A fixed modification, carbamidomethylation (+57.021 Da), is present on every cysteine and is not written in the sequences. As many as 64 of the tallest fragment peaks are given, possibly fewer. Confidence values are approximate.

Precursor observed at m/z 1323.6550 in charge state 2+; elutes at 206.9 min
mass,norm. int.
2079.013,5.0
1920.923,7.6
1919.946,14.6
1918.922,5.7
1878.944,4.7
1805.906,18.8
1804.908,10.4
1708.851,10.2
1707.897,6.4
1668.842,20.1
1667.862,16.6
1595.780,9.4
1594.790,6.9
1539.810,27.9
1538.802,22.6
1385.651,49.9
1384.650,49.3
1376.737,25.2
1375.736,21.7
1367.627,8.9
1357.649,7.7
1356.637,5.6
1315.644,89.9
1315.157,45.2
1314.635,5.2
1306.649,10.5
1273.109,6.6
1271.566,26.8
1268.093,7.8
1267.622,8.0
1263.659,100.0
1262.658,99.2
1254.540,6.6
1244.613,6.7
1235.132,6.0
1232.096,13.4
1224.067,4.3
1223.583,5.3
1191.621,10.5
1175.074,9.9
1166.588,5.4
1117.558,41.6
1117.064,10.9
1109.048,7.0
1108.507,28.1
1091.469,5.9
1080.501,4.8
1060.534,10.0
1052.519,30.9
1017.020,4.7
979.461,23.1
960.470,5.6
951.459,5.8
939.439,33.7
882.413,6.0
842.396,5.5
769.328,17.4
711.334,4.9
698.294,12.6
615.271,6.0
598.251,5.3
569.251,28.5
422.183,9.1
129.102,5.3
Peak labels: 422.183: y3, 569.251: y4, 698.294: y5, 769.328: y6, 882.413: y7, 939.439: y8, 1052.519: y9, 1262.658: y11, 1375.736: y12, 1538.802: y13, 1667.862: y14, 1804.908: y15, 1918.922: y16, 1117.064: y19^2, 615.271: b6, 842.396: b8, 979.461: b9, 1108.507: b10, 1271.566: b11, 1384.650: b12, 1594.790: b14, 1707.897: b15, 951.459: y16-17^2, 598.251: b6-17, 711.334: b7-17, 1091.469: b10-17, 1254.540: b11-17, 1367.627: b12-17, 1080.501: a10, 1314.635: parent-18^2, 1315.157: parent-17^2, 1263.659: y11+i, 1376.737: y12+i, 1385.651: b12+i, 1539.810: y13+i, 1805.906: y15+i
Possible peptides: {"IANDNSLNHEYLPILGLAEFRSC": "very strong"}
Source protein: Aspartate aminotransferase, cytoplasmic (GOT1, P17174)
Residues: 61-83
Protein's organism: Homo sapiens
Order not fixed by the main ion series: I1-D4, N5-S6, P13-I14, R21-C23

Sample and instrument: The sample derives from Homo sapiens. Recorded for this sample: method: Q Exactive, LC-MS/MS. The technique used to fragment the peptides was HCD.